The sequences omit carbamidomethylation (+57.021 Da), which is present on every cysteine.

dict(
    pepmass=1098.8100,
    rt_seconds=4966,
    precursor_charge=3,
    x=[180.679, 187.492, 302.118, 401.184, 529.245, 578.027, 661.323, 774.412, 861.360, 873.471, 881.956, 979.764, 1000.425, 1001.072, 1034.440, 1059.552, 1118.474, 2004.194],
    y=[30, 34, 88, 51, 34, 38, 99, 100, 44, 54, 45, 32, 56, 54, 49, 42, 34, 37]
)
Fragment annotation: 661.323: y5, 774.412: y6, 873.471: y7, 1059.552: y9, 861.360: y15(2+), 1034.440: y18(2+), 1000.425: y26(3+), 302.118: int(PGM[Oxidation]), 401.184: int(PGM[Oxidation]V), 529.245: int(PGM[Oxidation]VQ)
Top hit: [Gln->pyro-Glu]-QLAPGM[Oxidation]VQQM[Oxidation]QSVCSDCNGEGEVINEKDR [0.60]

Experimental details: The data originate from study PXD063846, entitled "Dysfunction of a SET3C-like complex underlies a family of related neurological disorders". Sample species: Mus musculus. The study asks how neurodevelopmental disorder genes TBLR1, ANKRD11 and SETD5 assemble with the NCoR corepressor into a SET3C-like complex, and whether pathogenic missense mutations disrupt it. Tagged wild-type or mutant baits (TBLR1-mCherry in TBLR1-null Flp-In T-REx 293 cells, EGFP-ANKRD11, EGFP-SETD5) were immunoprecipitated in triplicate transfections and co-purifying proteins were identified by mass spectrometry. Conditions of this sample: strain: Flp-In T-REx 293; material: cells; genotype: TBLR1 knockout; treatment: bait: wild-type TBLR1-mCherry. The protease used was trypsin. Fragmentation mode: HCD.